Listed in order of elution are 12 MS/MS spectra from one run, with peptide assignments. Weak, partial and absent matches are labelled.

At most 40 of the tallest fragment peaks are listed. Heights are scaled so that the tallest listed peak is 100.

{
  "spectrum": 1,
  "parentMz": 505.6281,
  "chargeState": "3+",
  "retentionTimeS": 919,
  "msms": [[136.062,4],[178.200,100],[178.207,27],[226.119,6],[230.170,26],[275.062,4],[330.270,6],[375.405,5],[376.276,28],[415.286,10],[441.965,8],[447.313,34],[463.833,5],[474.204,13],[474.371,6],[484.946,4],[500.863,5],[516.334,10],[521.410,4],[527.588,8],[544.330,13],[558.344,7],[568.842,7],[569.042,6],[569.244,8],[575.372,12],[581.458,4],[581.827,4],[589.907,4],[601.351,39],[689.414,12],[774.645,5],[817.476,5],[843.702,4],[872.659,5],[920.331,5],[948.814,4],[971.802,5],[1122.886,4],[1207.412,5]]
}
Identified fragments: 376.28 -> y1, 447.31 -> y2, 575.37 -> y3, 689.41 -> y4, 817.48 -> y5, 415.29 -> b2, 544.33 -> b3, 601.35 -> b4, 558.34 -> y3-17, 330.27 -> a1, 516.33 -> a3, 230.17 -> tag ion
Leading candidate: K(tmt)GEGPQNQAK(tmt)
Confidence in the match: fairly high, 90%
Other possibilities: (tmt)-KGEGPQNQAK(tmt) (very low, 10%)
The doubt is over which residue is modified.
Formula: C59[13C]8H113N17[15N]2O20

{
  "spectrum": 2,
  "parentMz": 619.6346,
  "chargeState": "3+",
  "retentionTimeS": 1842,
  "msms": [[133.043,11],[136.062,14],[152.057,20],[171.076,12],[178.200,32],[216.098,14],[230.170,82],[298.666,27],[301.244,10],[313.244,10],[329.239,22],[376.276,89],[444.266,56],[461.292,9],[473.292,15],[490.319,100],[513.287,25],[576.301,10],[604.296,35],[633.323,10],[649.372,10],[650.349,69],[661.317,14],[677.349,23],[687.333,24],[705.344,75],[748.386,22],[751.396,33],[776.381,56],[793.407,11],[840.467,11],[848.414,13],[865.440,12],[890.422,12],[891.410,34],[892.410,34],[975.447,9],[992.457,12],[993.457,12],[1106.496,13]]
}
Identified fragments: 376.28 -> y1, 490.32 -> y2, 650.35 -> y3, 751.40 -> y4, 865.44 -> y5, 329.24 -> b1, 444.27 -> b2, 604.30 -> b3, 705.34 -> b4, 776.38 -> b5, 891.41 -> b6, 992.46 -> b7, 1106.50 -> b8, 473.29 -> y2-17, 633.32 -> y3-17, 848.41 -> y5-17, 687.33 -> b4-18, 301.24 -> a1, 576.30 -> a3, 677.35 -> a4, 748.39 -> a5, 216.10 -> internal-TN, 133.04 -> Imm-C(cam), 230.17 -> tag ion, 892.41 -> b6+i, 993.46 -> b7+i
Leading candidate: (tmt)-VDC(cam)TAN(deam)TNTC(cam)NK(tmt)
Confidence in the match: fairly high, 90%
Formula: C68[13C]8H127N19[15N]2O28S2

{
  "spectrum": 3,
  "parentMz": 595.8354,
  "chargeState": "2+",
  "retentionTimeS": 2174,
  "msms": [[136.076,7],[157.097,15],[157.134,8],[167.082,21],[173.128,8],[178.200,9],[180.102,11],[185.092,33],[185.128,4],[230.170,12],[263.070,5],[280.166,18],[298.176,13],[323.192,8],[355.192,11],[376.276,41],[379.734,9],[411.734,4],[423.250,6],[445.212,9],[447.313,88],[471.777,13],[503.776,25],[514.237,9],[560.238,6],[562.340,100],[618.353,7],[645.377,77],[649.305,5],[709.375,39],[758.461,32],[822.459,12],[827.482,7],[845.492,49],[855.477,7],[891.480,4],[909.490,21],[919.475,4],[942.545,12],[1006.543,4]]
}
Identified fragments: 376.28 -> y1, 447.31 -> y2, 562.34 -> y3, 709.38 -> y4, 355.19 -> y4^2, 822.46 -> y5, 411.73 -> y5^2, 909.49 -> y6, 1006.54 -> y7, 503.78 -> y7^2, 185.13 -> b2, 645.38 -> y4-64, 323.19 -> y4-64^2, 758.46 -> y5-64, 379.73 -> y5-64^2, 845.49 -> y6-64, 891.48 -> y6-18, 942.55 -> y7-64, 471.78 -> y7-64^2, 157.13 -> a2, 157.10 -> internal-PS-28, 167.08 -> internal-PS-18, 185.09 -> internal-PS, 263.07 -> internal-M(ox)D, 280.17 -> internal-PSL-18, 298.18 -> internal-PSL, 445.21 -> internal-PSLM(ox), 560.24 -> internal-PSLM(ox)D, 230.17 -> tag ion
Leading candidate: LAPSLM(ox)DAK(tmt)
Confidence in the match: high, 99%
Formula: C49[13C]4H92N11[15N]O16S

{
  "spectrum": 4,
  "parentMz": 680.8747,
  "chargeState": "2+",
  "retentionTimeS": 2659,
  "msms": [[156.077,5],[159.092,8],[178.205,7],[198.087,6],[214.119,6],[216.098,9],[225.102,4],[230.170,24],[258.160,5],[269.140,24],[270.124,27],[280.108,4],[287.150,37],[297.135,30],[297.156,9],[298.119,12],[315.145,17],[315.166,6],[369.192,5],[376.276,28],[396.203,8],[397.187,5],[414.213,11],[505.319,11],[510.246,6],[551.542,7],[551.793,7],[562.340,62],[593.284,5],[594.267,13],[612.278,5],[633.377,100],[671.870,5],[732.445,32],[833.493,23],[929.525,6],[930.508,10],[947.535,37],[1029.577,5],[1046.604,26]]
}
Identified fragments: 376.28 -> y1, 505.32 -> y2, 562.34 -> y3, 633.38 -> y4, 732.45 -> y5, 833.49 -> y6, 947.54 -> y7, 1046.60 -> y8, 315.15 -> b2, 414.21 -> b3, 929.53 -> y7-18, 930.51 -> y7-17, 1029.58 -> y8-17, 297.14 -> b2-18, 298.12 -> b2-17, 396.20 -> b3-18, 397.19 -> b3-17, 510.25 -> b4-18, 612.28 -> b5-17, 287.15 -> a2, 671.87 -> parent-18^2, 198.09 -> internal-NT-18, 214.12 -> internal-VN, 216.10 -> internal-NT, 297.16 -> internal-VNT-18, 315.17 -> internal-VNT, 159.09 -> Imm-W, 230.17 -> tag ion
Leading candidate: QWVNTVAGEK(tmt)
Confidence in the match: high, 99%
Formula: C58[13C]4H98N15[15N]O18

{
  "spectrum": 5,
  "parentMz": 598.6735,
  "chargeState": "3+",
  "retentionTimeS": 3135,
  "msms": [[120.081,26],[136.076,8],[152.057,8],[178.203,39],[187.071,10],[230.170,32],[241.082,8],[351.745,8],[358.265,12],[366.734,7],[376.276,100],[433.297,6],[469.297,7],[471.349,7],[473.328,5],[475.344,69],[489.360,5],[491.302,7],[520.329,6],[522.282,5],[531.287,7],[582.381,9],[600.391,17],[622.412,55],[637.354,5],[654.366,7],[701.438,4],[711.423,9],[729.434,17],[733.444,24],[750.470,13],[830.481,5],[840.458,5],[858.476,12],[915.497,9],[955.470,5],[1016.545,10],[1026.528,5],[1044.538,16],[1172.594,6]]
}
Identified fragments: 376.28 -> y1, 475.34 -> y2, 622.41 -> y3, 750.47 -> y4, 471.35 -> b2, 600.39 -> b3, 729.43 -> b4, 858.48 -> b5, 915.50 -> b6, 1044.54 -> b7, 1172.59 -> b8, 358.27 -> y1-18, 733.44 -> y4-17, 582.38 -> b3-18, 711.42 -> b4-18, 840.46 -> b5-18, 1026.53 -> b7-18, 701.44 -> a4, 830.48 -> a5, 1016.55 -> a7, 187.07 -> internal-EG, 120.08 -> Imm-F, 230.17 -> tag ion
Leading candidate: K(tmt)LEEEGEQFVK(tmt)
Confidence in the match: low, 50%
Other possibilities: (tmt)-KLEEEGEQFVK(tmt) (low, 45%)
The doubt is over which residue is modified.

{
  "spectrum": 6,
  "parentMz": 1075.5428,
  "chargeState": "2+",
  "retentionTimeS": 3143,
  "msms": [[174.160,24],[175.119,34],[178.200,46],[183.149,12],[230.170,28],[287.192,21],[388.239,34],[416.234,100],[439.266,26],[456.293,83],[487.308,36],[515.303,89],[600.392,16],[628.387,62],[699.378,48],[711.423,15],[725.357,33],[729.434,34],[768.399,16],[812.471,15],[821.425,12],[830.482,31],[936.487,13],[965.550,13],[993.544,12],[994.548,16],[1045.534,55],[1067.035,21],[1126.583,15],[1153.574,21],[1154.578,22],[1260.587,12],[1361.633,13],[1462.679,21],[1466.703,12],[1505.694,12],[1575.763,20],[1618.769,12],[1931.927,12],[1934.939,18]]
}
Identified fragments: 175.12 -> y1, 456.29 -> y4, 699.38 -> y6, 287.19 -> b1, 416.23 -> b2, 515.30 -> b3, 628.39 -> b4, 729.43 -> b5, 830.48 -> b6, 993.54 -> b7, 1153.57 -> b8, 439.27 -> y4-17, 711.42 -> b5-18, 812.47 -> b6-18, 388.24 -> a2, 487.31 -> a3, 600.39 -> a4, 965.55 -> a7, 1067.04 -> parent-17^2, 230.17 -> tag ion, 1154.58 -> b8+i
Leading candidate: (tmt)-GEVITTYC(cam)P(ox)ANNEPIAR
Confidence in the match: medium, 70%
Other possibilities: another sequence or form (very low, 30%)

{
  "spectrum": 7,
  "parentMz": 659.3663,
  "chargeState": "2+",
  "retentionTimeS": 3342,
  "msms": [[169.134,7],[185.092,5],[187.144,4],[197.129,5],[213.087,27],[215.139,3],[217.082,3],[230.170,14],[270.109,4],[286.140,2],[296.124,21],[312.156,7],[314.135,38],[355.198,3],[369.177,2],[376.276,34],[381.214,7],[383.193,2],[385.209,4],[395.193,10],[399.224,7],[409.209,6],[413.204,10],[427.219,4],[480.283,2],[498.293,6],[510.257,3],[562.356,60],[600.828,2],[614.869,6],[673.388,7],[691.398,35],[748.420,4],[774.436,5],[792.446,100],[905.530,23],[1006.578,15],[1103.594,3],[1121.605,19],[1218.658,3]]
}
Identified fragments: 376.28 -> y1, 562.36 -> y2, 691.40 -> y3, 792.45 -> y4, 905.53 -> y5, 1006.58 -> y6, 1121.61 -> y7, 1218.66 -> y8, 197.13 -> b2, 312.16 -> b3, 413.20 -> b4, 673.39 -> y3-18, 774.44 -> y4-18, 1103.59 -> y7-18, 600.83 -> y8-18^2, 395.19 -> b4-18, 169.13 -> a2, 385.21 -> a4, 185.09 -> internal-PD-28, 187.14 -> internal-TI-28, 213.09 -> internal-PD, 215.14 -> internal-TI, 217.08 -> internal-DT, 296.12 -> internal-PDT-18, 314.14 -> internal-PDT, 427.22 -> internal-PDTI, 230.17 -> tag ion
Leading candidate: VPDTITEWK(tmt)
Confidence in the match: high, 99%
Formula: C58[13C]4H97N12[15N]O18

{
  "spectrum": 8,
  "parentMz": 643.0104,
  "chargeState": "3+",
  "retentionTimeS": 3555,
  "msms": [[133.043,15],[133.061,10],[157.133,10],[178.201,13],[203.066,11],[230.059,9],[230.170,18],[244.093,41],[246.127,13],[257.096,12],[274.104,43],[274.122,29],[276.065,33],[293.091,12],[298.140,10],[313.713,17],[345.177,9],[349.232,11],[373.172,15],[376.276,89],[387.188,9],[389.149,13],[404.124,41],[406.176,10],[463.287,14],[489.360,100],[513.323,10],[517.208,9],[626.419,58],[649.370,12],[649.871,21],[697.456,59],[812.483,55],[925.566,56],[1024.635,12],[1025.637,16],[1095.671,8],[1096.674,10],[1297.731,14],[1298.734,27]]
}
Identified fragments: 376.28 -> y1, 489.36 -> y2, 626.42 -> y3, 313.71 -> y3^2, 697.46 -> y4, 349.23 -> y4^2, 812.48 -> y5, 925.57 -> y6, 463.29 -> y6^2, 1024.64 -> y7, 1095.67 -> y8, 1297.73 -> y10, 649.37 -> y10^2, 274.12 -> b2, 389.15 -> b3, 517.21 -> b4, 246.13 -> a2, 203.07 -> internal-SD, 244.09 -> internal-DQ, 274.10 -> internal-SDA, 276.07 -> internal-C(cam)D, 373.17 -> internal-SDAV, 387.19 -> internal-ISDA, 404.12 -> internal-C(cam)DQ, 133.04 -> Imm-C(cam), 230.17 -> tag ion, 1025.64 -> y7+i, 1096.67 -> y8+i
Leading candidate: IC(cam)DQISDAVLDAHLK(tmt)
Confidence in the match: high, 99%
Formula: C80[13C]4H140N21[15N]O27S

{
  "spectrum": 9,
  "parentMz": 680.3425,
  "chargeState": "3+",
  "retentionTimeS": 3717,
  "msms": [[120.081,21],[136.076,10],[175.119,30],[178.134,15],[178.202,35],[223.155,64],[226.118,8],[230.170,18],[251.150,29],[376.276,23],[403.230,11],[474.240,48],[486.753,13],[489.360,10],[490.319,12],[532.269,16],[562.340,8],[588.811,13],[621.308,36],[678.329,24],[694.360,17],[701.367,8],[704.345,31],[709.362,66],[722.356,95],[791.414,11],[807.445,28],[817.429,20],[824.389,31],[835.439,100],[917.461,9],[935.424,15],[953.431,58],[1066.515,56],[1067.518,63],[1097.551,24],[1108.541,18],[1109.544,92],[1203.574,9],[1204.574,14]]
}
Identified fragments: 175.12 -> y1, 709.36 -> y6, 824.39 -> y7, 953.43 -> y8, 1066.52 -> y9, 1203.57 -> y10, 474.24 -> b2, 621.31 -> b3, 722.36 -> b4, 835.44 -> b5, 486.75 -> b6^2, 935.42 -> y8-18, 704.35 -> b4-18, 817.43 -> b5-18, 694.36 -> a4, 807.45 -> a5, 223.16 -> internal-LH-28, 251.15 -> internal-LH, 120.08 -> Imm-F, 136.08 -> Imm-Y, 230.17 -> tag ion, 1067.52 -> y9+i, 1204.57 -> y10+i
Leading candidate: (tmt)-EDFTLHLEDGSYNIR via the M+1 peak
Confidence in the match: high, 99%
Formula: C87[13C]4H137N22[15N]O30

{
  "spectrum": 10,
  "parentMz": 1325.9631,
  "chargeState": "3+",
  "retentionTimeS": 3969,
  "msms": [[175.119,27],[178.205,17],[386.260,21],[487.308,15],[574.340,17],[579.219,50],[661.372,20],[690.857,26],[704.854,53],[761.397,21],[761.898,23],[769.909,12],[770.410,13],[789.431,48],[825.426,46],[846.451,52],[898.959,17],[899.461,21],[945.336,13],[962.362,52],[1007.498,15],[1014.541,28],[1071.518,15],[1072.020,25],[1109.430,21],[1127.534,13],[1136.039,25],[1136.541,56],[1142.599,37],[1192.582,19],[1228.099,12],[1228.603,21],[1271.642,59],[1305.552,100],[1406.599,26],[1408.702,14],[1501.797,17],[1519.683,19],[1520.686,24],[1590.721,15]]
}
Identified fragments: 175.12 -> y1, 579.22 -> y4, 962.36 -> y8, 1109.43 -> y9, 1305.55 -> y11, 1406.60 -> y12, 1519.68 -> y13, 1590.72 -> y14, 386.26 -> b2, 487.31 -> b3, 574.34 -> b4, 661.37 -> b5, 789.43 -> b6, 846.45 -> b7, 1014.54 -> b9, 1142.60 -> b10, 1271.64 -> b11, 1408.70 -> b12, 704.85 -> b12^2, 761.40 -> b13^2, 825.43 -> b14^2, 898.96 -> b15^2, 1071.52 -> b18^2, 1136.04 -> b19^2, 1192.58 -> b20^2, 1228.10 -> b21^2, 945.34 -> y8-17, 1127.53 -> b19-17^2, 761.90 -> b13^2+i, 899.46 -> b15^2+i, 1072.02 -> b18^2+i, 1136.54 -> b19^2+i, 1228.60 -> b21^2+i, 1520.69 -> y13+i
Leading candidate: (tmt)-GVTSSQGPAQEHLQFSEEELALTPVFPNGDC(cam)EDR via the M+2 peak
Confidence in the match: high, 99%
Formula: C167[13C]4H262N45[15N]O61S

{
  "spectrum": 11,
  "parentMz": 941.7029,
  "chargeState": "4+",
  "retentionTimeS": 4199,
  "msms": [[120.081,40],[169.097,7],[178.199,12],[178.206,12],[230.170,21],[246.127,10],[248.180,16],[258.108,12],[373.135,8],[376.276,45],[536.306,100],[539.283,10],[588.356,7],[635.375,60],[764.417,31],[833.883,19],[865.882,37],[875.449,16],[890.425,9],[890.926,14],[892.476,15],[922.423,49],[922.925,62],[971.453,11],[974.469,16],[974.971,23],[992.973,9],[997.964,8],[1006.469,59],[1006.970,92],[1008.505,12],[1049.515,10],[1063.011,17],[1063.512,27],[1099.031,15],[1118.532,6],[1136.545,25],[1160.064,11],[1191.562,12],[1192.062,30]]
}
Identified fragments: 376.28 -> y1, 536.31 -> y2, 635.38 -> y3, 764.42 -> y4, 892.48 -> y5, 1136.55 -> y7, 865.88 -> b13^2, 922.42 -> b14^2, 1006.47 -> b16^2, 1063.01 -> b17^2, 1191.56 -> b20^2, 875.45 -> y5-17, 1118.53 -> y7-18, 169.10 -> internal-PA, 258.11 -> internal-QE, 373.14 -> internal-EDQ, 539.28 -> internal-PAIAAD, 120.08 -> Imm-F, 230.17 -> tag ion, 922.93 -> b14^2+i, 1006.97 -> b16^2+i, 1063.51 -> b17^2+i, 1192.06 -> b20^2+i
Leading candidate: (tmt)-C(cam)LSEVEHDTM(ox)PADLPAIAADFVEDQEVC(cam)K(tmt)
Confidence in the match: fairly high, 85%
Other possibilities: another sequence or form (very low, 15%)
Formula: C155[13C]8H257N37[15N]2O56S3 | Cleavage: one end was not made by the enzyme

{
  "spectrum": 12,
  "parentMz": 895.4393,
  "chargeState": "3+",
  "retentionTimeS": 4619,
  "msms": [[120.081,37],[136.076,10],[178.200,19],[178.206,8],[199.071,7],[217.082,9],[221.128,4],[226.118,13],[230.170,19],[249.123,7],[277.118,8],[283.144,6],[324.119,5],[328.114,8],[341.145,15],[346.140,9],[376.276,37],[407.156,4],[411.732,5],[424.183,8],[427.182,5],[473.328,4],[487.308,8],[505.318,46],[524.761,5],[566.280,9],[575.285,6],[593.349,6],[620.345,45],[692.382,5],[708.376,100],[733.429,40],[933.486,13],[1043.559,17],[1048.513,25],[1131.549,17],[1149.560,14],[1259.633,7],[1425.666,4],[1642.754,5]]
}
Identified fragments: no assignments
Leading candidate: no peptide assigned

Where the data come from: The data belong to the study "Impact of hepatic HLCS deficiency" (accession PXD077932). Sample: Mus musculus. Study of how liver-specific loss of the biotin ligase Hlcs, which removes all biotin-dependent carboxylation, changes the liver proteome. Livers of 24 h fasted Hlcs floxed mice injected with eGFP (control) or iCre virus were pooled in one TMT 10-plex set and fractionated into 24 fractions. The sample: run type: fraction series; material: liver; genotype: Hlcs floxed; time: 24 h fasted; tmt mix: eGFP-injected control and iCre-injected Hlcs liver knockout; fraction: 18. Protease used: trypsin. Run on Orbitrap Fusion Lumos, fragmented with HCD.